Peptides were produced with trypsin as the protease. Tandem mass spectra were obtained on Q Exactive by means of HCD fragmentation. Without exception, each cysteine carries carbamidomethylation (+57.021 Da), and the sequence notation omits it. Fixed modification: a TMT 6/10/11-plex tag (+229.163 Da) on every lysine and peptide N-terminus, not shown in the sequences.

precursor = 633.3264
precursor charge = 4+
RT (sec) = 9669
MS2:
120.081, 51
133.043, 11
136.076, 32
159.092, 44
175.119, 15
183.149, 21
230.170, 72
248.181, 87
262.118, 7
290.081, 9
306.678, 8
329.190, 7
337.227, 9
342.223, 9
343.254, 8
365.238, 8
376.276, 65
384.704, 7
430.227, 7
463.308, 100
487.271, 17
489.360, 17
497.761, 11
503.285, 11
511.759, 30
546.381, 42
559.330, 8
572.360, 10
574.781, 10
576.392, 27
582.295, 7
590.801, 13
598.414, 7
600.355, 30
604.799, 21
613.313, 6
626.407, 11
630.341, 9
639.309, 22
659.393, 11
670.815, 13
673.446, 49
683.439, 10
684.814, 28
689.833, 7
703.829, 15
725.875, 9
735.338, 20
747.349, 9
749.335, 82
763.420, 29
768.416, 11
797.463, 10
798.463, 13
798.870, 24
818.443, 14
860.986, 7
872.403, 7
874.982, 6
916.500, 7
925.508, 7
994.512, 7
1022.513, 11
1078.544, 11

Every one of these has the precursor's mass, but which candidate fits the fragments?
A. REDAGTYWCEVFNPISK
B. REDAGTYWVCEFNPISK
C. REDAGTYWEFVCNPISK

A, that is, REDAGTYWCEVFNPISK.

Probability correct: 99%
Assignments: imm. F 120.08, imm. C(cam) 133.04, imm. Y 136.08, imm. W 159.09, tag ion 230.17, internal FN 262.12, internal CE 290.08, y4 2+ 337.23, y1 376.28, b6 2+ 430.23, y2 463.31, b7 2+ 511.76, y3 576.39, b8 2+ 604.80, b3-NH3 613.31, b3 630.34, y4 673.45, b9 2+ 684.81, b10 2+ 749.34, b11 2+ 798.87, b12 2+ 872.40, a7 994.51, b7 1022.51